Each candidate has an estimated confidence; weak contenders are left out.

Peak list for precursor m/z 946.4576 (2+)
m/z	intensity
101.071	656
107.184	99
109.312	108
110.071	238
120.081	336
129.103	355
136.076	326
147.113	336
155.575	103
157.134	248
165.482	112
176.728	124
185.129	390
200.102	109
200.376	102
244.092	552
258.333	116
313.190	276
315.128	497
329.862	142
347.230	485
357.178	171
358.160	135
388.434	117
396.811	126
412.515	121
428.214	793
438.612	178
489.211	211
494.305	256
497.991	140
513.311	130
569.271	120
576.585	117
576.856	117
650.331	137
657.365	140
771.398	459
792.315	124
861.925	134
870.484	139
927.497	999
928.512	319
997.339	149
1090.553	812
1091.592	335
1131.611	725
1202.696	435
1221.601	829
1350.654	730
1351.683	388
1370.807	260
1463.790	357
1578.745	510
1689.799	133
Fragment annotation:
mz,ion
147.11,y1 +K
347.23,y3 +SI
494.31,y4 +F
657.37,y5 +Y
771.40,y6 +N
870.48,y7 +V
927.50,y8 +G
1090.55,y9 +Y
1221.60,y10 +M
1350.65,y11 +E
1578.75,y13 +DL
185.13,b2 +IA
313.19,b3 +Q
428.21,b4 +D
129.10,y1-H2O
1689.80,y14-NH3
157.13,a2
200.10,internal AQ
244.09,internal QD
357.18,internal QDL
358.16,internal DLE
101.07,imm. Q
120.08,imm. F
136.08,imm. Y
ID: IAQDLEMYGVNYFSIK with an M+1 precursor [0.90]
Mods: none; Chemical formula: C87H131N19O26S; Share of listed intensity explained: 61%; Source protein: Moesin (MSN, P26038); Location: 194-209; Protein's organism: Homo sapiens; Order taken from the database: I1-A2, S14-I15

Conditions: Derived from Homo sapiens. The protein sample was treated with trypsin for digestion. Fragmentation technique: HCD.